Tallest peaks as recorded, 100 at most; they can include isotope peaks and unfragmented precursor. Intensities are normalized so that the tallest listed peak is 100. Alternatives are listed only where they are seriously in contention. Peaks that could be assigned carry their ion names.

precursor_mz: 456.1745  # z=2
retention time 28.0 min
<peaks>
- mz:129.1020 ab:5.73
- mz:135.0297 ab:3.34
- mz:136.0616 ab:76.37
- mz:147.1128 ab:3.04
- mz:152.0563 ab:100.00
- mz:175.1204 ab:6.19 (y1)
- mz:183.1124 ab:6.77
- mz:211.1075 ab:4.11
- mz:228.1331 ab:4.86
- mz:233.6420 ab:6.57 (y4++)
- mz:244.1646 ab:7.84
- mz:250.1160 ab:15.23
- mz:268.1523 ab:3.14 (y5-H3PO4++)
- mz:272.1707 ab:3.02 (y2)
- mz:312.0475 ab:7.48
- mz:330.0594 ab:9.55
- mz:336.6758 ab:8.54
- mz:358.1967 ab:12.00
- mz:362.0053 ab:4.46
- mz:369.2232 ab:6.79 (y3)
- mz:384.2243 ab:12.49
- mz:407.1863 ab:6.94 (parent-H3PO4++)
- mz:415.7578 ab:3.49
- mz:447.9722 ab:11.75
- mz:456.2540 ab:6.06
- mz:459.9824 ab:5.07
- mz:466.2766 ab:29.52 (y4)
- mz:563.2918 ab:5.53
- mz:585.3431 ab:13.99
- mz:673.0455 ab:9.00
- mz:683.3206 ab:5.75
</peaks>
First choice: T[Phospho]PS[Phospho]PPPR (99%)
Elemental formula: C33H56N10O16P2; Monoisotopic mass: 910.3351 Da; Precursor error: -0.7 ppm; Share of listed intensity explained: 15%; Backbone bonds with an ion: 4 of 6; Taxon: Homo sapiens; Measured neutral mass: 910.334 Da

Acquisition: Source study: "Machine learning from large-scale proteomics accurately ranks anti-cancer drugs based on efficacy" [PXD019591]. The sample was obtained from Homo sapiens. Sample details: material: cancer cell line. Proteolysis was carried out with trypsin. Data acquired on Q Exactive Plus.